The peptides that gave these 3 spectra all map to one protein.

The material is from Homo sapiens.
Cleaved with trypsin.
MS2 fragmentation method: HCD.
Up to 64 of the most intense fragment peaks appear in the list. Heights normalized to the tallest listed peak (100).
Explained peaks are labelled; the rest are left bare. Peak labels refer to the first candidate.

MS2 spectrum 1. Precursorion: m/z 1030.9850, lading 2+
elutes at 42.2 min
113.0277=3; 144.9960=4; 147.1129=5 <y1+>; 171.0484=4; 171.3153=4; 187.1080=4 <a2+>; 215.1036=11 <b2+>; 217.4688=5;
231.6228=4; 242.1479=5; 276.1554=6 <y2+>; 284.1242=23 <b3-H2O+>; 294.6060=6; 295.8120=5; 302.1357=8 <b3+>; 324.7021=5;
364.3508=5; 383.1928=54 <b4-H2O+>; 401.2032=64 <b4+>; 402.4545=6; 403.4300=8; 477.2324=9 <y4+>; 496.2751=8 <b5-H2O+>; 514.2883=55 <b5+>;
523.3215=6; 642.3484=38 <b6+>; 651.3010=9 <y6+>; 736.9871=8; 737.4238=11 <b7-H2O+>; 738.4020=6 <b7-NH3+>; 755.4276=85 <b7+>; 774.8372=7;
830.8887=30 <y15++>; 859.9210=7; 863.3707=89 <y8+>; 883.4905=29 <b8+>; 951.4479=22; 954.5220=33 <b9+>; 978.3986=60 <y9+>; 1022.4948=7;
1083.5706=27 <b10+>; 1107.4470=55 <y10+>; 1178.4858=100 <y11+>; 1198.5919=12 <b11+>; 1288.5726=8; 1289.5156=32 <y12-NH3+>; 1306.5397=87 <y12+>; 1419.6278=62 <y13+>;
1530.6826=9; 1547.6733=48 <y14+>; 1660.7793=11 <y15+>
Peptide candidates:
#1 DVSVIQIQAEDPDSSSNEK (confident, 99%)

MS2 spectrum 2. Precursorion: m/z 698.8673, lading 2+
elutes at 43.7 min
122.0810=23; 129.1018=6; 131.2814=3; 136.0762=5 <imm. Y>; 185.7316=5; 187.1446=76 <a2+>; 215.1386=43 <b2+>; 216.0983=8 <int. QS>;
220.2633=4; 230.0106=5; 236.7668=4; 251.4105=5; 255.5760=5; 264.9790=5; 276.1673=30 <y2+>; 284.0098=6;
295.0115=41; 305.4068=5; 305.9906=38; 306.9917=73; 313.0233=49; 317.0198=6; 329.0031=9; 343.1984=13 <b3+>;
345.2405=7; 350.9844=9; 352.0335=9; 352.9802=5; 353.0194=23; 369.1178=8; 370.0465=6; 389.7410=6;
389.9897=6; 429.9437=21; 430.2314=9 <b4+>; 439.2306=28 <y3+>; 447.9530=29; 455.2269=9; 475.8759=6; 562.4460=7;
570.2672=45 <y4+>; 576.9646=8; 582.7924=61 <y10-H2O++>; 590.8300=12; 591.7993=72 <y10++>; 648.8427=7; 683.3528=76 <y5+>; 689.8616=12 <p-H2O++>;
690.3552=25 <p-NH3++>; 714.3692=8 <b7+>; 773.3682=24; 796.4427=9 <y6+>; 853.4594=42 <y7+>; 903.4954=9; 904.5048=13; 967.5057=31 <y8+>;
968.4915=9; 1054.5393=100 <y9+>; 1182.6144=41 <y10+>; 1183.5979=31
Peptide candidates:
#1 TLQSNGIIMYTR (confident, 99%)

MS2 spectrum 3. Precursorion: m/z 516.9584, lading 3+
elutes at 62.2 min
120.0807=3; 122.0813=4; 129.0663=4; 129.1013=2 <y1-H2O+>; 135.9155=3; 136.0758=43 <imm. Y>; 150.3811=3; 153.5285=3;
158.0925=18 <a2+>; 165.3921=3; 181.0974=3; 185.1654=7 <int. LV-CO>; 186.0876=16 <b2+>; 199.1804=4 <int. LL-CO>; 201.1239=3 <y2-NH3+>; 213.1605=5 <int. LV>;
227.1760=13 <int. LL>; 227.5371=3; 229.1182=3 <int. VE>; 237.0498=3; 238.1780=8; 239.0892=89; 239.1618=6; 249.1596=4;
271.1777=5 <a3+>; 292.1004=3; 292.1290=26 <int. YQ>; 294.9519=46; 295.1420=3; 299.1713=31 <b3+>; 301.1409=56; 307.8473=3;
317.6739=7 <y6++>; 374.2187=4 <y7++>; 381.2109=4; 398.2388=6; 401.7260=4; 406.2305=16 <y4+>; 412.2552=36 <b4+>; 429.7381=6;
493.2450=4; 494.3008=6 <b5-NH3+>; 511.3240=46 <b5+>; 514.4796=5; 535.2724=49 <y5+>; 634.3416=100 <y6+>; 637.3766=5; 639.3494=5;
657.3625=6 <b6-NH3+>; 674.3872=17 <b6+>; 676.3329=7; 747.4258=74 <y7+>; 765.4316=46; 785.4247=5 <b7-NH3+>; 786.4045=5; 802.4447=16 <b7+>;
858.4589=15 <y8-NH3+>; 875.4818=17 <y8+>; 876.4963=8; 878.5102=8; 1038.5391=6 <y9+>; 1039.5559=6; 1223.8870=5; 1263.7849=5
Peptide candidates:
#1 NALLVYQIVESTAK (confident, 99%)

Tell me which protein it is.
Protocadherin Fat 3 (FAT3, Q8TDW7).